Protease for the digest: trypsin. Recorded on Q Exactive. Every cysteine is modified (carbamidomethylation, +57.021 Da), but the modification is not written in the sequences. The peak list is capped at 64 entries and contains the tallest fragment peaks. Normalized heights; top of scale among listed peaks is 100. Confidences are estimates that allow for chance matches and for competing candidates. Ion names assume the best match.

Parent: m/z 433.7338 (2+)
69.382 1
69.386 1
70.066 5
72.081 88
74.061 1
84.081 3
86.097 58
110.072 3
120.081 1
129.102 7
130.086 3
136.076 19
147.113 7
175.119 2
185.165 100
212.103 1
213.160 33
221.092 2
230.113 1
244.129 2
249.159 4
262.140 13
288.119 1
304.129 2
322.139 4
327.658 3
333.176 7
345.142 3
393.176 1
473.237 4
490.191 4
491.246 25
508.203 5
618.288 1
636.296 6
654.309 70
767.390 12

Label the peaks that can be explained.
147.113	y1
262.140	y2
333.176	y3
491.246	y5
654.309	y6
327.658	y6 2+
767.390	y7
213.160	b2
129.102	y1-H2O
130.086	y1-NH3
244.129	y2-H2O
473.237	y5-H2O
636.296	y6-H2O
185.165	a2
212.103	int GTA-H2O
221.092	int YG
230.113	int GTA
288.119	int TAD
304.129	int YGT-H2O
322.139	int YGT
345.142	int GTAD
393.176	int YGTA
72.081	immonium V
74.061	immonium T
84.081	immonium K-NH3
86.097	immonium L/I
136.076	immonium Y

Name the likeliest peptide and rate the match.
VLYGTADK
Estimated confidence: 0.99
Alternatives: n/a

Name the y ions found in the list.
y1, y2, y3, y5, y6 and y7.